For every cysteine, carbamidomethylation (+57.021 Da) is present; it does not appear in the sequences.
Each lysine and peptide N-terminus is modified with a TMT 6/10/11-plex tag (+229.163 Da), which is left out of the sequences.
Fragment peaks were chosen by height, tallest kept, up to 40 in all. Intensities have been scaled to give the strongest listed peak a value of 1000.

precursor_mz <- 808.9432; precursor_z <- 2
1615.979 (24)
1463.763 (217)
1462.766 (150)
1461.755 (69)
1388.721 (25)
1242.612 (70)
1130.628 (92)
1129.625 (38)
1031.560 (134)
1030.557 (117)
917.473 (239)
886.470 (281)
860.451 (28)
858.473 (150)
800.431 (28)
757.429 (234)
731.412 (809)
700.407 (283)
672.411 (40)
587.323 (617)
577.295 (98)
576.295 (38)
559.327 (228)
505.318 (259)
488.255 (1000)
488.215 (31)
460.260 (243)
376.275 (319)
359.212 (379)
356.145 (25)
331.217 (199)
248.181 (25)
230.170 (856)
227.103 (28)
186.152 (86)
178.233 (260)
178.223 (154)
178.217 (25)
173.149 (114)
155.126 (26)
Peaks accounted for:
376.275	y1
505.318	y2
731.412	y4
860.451	y5
917.473	y6
1030.557	y7
1129.625	y8
359.212	b1
488.255	b2
587.323	b3
700.407	b4
757.429	b5
886.470	b6
331.217	a1
460.260	a2
559.327	a3
672.411	a4
858.473	a6
800.431	precursor-NH3(2+)
227.103	EP internal
356.145	EPE internal
230.170	cleaved tag
1031.560	y7+i
ID: EEVIGEPEEK
Est. probability: 99%
Calculated mass: 1615.8711 Da
Cleavages seen: 8 of 9
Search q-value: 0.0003

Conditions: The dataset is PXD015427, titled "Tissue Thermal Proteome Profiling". Species of origin: Rattus norvegicus. Proteins were digested with trypsin. Setup: Q Exactive, HCD.